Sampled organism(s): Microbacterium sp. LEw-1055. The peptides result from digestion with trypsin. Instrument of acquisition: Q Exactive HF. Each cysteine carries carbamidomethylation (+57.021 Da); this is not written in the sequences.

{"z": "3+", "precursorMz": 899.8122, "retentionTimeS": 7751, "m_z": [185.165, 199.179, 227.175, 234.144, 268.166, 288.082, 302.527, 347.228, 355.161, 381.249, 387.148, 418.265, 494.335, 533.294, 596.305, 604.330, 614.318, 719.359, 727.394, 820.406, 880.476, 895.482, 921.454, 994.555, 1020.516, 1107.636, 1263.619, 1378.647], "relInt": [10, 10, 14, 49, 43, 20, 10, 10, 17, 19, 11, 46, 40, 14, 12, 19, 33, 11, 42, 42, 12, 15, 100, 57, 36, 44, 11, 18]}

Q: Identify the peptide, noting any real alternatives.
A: IGDSIQLPAVLLVDGDAVTTDADALSK
Confidence in the match: high, 99%

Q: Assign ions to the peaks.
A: 199.179 int LL-CO, 227.175 int LL, 234.144 y2+, 268.166 int PAV, 288.082 int DGD, 347.228 y3+, 355.161 b4-H2O+, 381.249 int LPAV, 387.148 int VDGD, 418.265 y4+, 494.335 int PAVLL, 533.294 y5+, 596.305 b6-H2O+, 604.330 y6+, 614.318 b6+, 719.359 y7+, 727.394 b7+, 820.406 y8+, 895.482 b9+, 921.454 y9+, 994.555 b10+, 1020.516 y10+, 1107.636 b11+, 1263.619 y13+, 1378.647 y14+